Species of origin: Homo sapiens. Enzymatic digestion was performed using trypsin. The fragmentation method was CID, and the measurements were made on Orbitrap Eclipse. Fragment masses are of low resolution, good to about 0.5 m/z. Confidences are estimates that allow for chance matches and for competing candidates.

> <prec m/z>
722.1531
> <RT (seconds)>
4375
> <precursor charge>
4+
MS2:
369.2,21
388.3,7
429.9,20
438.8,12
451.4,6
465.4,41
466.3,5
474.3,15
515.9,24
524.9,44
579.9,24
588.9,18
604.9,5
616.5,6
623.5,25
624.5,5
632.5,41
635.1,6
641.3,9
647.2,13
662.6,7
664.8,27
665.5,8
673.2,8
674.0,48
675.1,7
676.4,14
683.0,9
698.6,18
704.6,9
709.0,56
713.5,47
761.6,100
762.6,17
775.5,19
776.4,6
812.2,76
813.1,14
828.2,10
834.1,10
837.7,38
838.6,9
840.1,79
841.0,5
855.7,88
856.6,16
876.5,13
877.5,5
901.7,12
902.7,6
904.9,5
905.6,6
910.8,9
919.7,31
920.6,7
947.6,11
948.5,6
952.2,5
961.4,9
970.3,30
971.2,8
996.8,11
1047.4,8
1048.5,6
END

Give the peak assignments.
369.2: y3 | 761.6: y10^2 | 812.2: y11^2 | 855.7: y12^2 | 919.7: y13^2 | 970.3: y14^2 | 647.2: y14^3 | 704.6: y16^3 | 676.4: b3 | 775.5: b4 | 876.5: b5 | 947.6: b6 | 683.0: b10^2 | 904.9: b14^2 | 674.0: b10-H2O^2 | 776.4: b4+i | 877.5: b5+i | 948.5: b6+i

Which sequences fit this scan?
[+304.2071]-EIEVTATQSTPSFLFEK[+304.2071]PPR (confidence 0.99)